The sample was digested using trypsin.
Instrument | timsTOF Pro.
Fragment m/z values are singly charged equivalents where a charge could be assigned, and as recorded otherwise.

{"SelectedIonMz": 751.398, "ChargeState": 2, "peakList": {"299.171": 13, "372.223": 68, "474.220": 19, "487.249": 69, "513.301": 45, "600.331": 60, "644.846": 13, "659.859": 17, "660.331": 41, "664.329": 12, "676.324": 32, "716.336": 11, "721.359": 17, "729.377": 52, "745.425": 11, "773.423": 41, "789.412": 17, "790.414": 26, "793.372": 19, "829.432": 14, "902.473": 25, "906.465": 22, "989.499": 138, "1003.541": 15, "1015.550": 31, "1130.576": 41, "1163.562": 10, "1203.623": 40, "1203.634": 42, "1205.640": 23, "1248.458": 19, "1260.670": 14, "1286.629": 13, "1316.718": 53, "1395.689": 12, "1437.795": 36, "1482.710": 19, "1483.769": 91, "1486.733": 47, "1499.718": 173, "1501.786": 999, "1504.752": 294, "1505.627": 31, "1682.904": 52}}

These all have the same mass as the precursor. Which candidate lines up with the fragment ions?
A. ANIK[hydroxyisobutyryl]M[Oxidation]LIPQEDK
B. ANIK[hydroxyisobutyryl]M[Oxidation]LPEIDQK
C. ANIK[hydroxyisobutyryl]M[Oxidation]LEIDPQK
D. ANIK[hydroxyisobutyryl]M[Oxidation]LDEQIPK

Option C: ANIK[hydroxyisobutyryl]M[Oxidation]LEIDPQK. Count the b and y ions that match: 8 for A, 8 for B, 14 for C and 8 for D.

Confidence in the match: 0.90
Annotated peaks: 299.171 is b3, 372.223 is y3, 487.249 is y4, 513.301 is b4, 600.331 is y5, 660.331 is b5, 729.377 is y6, 745.425 is a6, 773.423 is b6, 902.473 is b7, 989.499 is y8, 1015.550 is b8, 1130.576 is b9, 1203.634 is y9, 1316.718 is y10, 1501.786 is prec